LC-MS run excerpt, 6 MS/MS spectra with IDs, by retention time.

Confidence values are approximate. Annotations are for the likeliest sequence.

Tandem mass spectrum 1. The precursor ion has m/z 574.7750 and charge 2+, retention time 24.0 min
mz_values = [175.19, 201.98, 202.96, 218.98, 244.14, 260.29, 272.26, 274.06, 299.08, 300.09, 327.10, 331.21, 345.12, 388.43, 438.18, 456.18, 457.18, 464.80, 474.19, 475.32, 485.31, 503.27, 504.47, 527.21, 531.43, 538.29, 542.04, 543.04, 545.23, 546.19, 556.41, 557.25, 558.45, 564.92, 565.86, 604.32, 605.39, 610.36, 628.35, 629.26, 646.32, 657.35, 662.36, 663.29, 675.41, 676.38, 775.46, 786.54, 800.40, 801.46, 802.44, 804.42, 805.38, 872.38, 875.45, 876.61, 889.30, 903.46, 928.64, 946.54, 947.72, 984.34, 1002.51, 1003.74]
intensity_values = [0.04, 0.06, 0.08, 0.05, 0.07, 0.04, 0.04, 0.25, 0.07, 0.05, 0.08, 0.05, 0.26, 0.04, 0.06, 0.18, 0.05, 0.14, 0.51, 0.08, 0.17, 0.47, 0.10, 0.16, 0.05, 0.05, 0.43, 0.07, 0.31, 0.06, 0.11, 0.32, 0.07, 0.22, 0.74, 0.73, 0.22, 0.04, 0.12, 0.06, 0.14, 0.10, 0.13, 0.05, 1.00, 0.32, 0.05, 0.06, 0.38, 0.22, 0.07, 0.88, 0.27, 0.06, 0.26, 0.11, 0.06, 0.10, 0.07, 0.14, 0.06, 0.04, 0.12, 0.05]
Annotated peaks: [(675.41, "y(7)"), (804.42, "y(8)"), (565.86, "parent-H2O 2+"), (604.32, "y(6)"), (474.19, "b(5)"), (503.27, "y(5)"), (800.40, "b(9)-H2O"), (676.38, "y(7) isotope"), (545.23, "b(6)"), (805.38, "y(8) isotope"), (875.45, "y(9)"), (345.12, "b(4)"), (274.06, "b(3)"), (801.46, "b(9)-H2O isotope"), (605.39, "y(6) isotope"), (456.18, "b(5)-H2O"), (485.31, "y(5)-H2O"), (527.21, "b(6)-H2O"), (646.32, "b(7)"), (946.54, "y(10)"), (464.80, "y(10)-H2O 2+"), (628.35, "b(7)-H2O"), (1002.51, "b(11)"), (876.61, "y(9) isotope"), (504.47, "y(5) isotope"), (657.35, "y(7)-H2O"), (202.96, "b(2)"), (475.32, "b(5) isotope"), (327.10, "b(4)-H2O"), (947.72, "y(10) isotope"), (889.30, "b(10)"), (546.19, "b(6) isotope"), (438.18, "y(9) 2+"), (872.38, "b(10)-NH3"), (786.54, "y(8)-H2O"), (331.21, "y(3)"), (531.43, "y(11) 2+"), (260.29, "y(2)"), (984.34, "b(11)-H2O"), (175.19, "a(2)")]
Peptide: SDAAEATN(deam)GAIK
P(correct): 0.98
Calculated mass: 1147.5357 Da | From protein: Branched-chain amino acid transport system substrate-binding protein (HNR31_002564, A0A7V9Z872) | Position in protein: 94-105

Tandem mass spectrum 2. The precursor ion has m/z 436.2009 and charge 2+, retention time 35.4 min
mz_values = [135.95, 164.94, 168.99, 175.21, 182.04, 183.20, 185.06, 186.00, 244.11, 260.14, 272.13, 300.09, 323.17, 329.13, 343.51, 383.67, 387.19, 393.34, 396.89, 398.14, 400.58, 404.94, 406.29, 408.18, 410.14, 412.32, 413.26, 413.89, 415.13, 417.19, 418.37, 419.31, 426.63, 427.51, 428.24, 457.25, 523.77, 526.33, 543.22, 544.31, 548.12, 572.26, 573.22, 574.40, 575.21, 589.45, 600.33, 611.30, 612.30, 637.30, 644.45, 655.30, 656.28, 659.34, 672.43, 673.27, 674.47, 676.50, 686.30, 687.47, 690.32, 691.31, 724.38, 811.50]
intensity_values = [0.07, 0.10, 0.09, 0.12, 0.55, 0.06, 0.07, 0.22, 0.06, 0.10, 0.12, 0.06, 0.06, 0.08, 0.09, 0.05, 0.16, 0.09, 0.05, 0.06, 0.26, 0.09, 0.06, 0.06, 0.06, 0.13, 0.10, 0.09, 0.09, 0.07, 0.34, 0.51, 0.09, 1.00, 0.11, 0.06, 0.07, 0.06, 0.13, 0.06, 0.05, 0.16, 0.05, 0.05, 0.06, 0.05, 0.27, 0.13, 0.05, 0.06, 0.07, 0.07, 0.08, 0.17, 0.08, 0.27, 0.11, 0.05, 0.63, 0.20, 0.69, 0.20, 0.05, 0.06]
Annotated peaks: [(427.51, "parent-H2O 2+"), (690.32, "b(6)"), (686.30, "y(5)"), (182.04, "y(1)"), (673.27, "b(6)-NH3"), (400.58, "y(6) 2+"), (186.00, "b(2)"), (687.47, "y(5) isotope"), (691.31, "b(6) isotope"), (387.19, "a(4)"), (572.26, "y(4)"), (543.22, "b(5)"), (272.13, "a(3)"), (168.99, "b(2)-NH3"), (329.13, "y(2)"), (398.14, "b(4)-NH3"), (457.25, "y(3)"), (544.31, "b(5) isotope"), (300.09, "b(3)"), (573.22, "y(4) isotope")]
Peptide: ANNDKFY
P(correct): 0.99
Calculated mass: 870.3872 Da | From protein: Uncharacterized protein (HNR31_002583, A0A7V9Z882) | Position in protein: 119-125

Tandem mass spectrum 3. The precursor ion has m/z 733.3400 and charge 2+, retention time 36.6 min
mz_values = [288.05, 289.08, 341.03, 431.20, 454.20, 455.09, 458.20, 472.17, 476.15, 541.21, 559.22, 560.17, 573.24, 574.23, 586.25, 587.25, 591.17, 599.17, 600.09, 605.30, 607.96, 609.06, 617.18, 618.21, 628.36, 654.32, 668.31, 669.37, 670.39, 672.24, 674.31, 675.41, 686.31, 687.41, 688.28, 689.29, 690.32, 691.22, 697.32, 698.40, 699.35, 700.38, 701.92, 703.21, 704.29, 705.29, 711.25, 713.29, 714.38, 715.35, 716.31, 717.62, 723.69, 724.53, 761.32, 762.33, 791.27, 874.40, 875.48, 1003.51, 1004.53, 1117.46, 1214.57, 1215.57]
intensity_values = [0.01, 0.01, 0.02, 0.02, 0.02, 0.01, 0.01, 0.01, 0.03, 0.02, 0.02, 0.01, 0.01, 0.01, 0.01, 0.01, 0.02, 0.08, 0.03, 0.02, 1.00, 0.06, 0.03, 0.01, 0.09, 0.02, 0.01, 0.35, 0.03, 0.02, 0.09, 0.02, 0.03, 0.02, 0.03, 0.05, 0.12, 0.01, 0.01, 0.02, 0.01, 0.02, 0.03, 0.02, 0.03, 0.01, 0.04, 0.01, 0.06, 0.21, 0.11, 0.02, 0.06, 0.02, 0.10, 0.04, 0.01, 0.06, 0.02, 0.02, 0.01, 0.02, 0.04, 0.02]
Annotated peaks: [(607.96, "y(11) 2+"), (761.32, "y(7)"), (674.31, "y(6)"), (874.40, "y(8)"), (689.29, "y(12) 2+"), (762.33, "y(7) isotope"), (1214.57, "y(11)"), (704.29, "b(6)"), (617.18, "y(5)"), (686.31, "b(6)-H2O"), (875.48, "y(8) isotope"), (675.41, "y(6) isotope"), (1215.57, "y(11) isotope"), (705.29, "b(6) isotope"), (618.21, "y(5) isotope")]
Peptide: SYPNELSGGEQQR at M+1
P(correct): 0.99
Calculated mass: 1463.6641 Da | From protein: Cell division ATP-binding protein FtsE (ftsE, A0A7W0C0S6) | Position in protein: 133-145

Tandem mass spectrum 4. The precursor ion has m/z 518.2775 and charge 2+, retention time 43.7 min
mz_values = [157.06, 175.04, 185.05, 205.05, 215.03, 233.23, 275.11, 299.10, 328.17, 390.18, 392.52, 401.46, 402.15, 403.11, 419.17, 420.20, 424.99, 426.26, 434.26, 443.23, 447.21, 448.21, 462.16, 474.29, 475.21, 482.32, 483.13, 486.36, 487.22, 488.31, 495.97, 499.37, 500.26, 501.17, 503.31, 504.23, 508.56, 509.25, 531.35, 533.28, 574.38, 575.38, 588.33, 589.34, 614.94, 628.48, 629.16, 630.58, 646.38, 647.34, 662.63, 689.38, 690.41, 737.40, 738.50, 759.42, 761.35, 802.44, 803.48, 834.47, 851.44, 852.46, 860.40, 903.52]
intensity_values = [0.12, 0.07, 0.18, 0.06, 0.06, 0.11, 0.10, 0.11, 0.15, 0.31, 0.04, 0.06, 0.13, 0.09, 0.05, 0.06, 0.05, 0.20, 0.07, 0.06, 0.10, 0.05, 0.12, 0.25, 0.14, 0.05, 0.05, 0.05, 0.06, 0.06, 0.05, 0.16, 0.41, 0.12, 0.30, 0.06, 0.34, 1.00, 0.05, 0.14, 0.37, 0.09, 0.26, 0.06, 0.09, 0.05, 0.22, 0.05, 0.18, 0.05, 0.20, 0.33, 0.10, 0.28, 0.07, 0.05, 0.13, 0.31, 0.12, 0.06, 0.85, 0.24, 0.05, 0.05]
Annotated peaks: [(509.25, "parent-H2O 2+"), (851.44, "y(7)"), (574.38, "y(5)"), (390.18, "y(3)"), (503.31, "y(4)"), (737.40, "y(6)"), (852.46, "y(7) isotope"), (426.26, "y(7) 2+"), (185.05, "b(2)"), (646.38, "b(6)"), (533.28, "b(5)"), (761.35, "b(7)"), (157.06, "a(2)"), (462.16, "b(4)"), (299.10, "b(3)"), (275.11, "y(2)"), (575.38, "y(5) isotope"), (738.50, "y(6) isotope"), (434.26, "a(4)"), (504.23, "y(4) isotope"), (834.47, "y(7)-NH3"), (486.36, "y(4)-NH3"), (647.34, "b(6) isotope"), (628.48, "b(6)-H2O")]
Peptide: AINYAIDQK
P(correct): 0.99
Calculated mass: 1034.5397 Da | From protein: Major intracellular serine protease (HNR31_003402, A0A7V9Z9R1) | Position in protein: 139-147

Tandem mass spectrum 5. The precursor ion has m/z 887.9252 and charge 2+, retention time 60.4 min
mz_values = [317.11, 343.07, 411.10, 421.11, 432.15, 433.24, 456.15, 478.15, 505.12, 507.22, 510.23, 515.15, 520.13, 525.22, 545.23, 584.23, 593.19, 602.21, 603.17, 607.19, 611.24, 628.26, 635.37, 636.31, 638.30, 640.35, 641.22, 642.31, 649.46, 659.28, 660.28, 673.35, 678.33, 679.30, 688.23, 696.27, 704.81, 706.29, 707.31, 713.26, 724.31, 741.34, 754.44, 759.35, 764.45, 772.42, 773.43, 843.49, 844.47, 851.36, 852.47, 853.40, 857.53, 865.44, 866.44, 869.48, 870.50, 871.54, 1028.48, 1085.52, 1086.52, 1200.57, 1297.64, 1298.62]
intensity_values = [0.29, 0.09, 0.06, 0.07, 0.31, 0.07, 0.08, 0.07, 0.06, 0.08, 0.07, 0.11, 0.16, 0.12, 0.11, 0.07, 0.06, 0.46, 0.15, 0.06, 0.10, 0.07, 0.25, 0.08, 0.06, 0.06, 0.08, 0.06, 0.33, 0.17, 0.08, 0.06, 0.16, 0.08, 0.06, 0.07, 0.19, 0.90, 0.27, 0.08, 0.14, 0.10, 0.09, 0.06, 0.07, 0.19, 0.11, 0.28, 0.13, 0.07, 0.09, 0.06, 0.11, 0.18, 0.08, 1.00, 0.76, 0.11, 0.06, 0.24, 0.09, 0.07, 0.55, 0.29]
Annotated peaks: [(1297.64, "y(11)"), (649.46, "y(11) 2+"), (1298.62, "y(11) isotope"), (635.37, "y(5)"), (1085.52, "y(9)"), (865.44, "y(7)"), (1086.52, "y(9) isotope"), (866.44, "y(7) isotope"), (713.26, "y(12) 2+"), (636.31, "y(5) isotope"), (1200.57, "y(10)"), (478.15, "b(4)"), (764.45, "y(6)"), (673.35, "b(6)-NH3"), (1028.48, "y(8)")]
Peptide: GYEQPN(deam)GYTEPILHR
P(correct): 0.98
Calculated mass: 1773.8322 Da | From protein: Malate synthase G (glcB, A0A7V9Z887) | Position in protein: 699-713

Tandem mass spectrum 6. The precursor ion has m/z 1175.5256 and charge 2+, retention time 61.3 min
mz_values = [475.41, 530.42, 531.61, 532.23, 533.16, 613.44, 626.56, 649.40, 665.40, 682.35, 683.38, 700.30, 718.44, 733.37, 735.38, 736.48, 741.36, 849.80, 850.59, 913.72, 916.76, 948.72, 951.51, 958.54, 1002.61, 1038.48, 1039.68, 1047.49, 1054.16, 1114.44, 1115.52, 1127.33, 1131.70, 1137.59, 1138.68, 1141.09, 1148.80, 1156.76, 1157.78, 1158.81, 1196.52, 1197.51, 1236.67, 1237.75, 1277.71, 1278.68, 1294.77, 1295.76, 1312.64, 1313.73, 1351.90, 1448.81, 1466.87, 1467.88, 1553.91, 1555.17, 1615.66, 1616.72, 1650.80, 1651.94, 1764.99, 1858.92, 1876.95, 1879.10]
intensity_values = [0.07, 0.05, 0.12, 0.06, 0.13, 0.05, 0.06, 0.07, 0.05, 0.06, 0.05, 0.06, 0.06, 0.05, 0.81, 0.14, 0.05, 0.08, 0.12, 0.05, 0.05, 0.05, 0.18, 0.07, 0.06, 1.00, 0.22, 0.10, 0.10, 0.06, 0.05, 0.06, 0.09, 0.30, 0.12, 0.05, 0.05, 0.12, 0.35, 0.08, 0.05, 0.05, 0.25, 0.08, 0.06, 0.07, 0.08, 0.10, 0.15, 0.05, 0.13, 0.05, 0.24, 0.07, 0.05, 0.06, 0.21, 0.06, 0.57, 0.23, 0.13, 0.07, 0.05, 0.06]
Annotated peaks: [(1038.48, "y(9)"), (735.38, "y(6)"), (1650.80, "y(15)"), (1137.59, "y(10)"), (1236.67, "y(11)"), (1466.87, "y(13)"), (1651.94, "y(15) isotope"), (1615.66, "b(15)"), (951.51, "y(8)"), (1312.64, "b(12)"), (736.48, "y(6) isotope"), (1764.99, "y(16)"), (850.59, "y(7)"), (1138.68, "y(10) isotope"), (1054.16, "y(19) 2+"), (1237.75, "y(11) isotope"), (475.41, "y(4)"), (1858.92, "b(17)-NH3"), (1467.88, "y(13) isotope"), (718.44, "y(6)-NH3"), (1114.44, "b(10)"), (700.30, "b(6)"), (1616.72, "b(15) isotope"), (682.35, "b(6)-H2O"), (1313.73, "b(12) isotope"), (1115.52, "b(10) isotope"), (1448.81, "y(13)-H2O"), (1196.52, "b(11)-NH3")]
Peptide: ENLDNNPSN(deam)DVVSTDPYSVNR
P(correct): 0.98
Calculated mass: 2349.0357 Da | From protein: Uncharacterized protein (HNR31_000667, A0A7V9Z4S7) | Position in protein: 394-414

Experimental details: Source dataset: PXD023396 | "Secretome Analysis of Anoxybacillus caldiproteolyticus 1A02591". Sample organism: Thermaerobacillus caldiproteolyticus. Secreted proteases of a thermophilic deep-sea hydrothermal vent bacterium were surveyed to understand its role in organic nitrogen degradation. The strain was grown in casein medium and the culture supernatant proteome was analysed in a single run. Conditions of this sample: strain: 1A02591; material: culture supernatant (secretome); medium: casein medium (0.3% casein, 0.2% yeast extract, artificial seawater, pH 7.5); time: 12 h growth at 55°C; extract: TCA/acetone precipitated proteins, trypsin digest; genome: JAEILW000000000. Digestion: trypsin. Run on LTQ Orbitrap Elite, fragmented with CID. The fragment scans are low resolution (about ±0.5 m/z).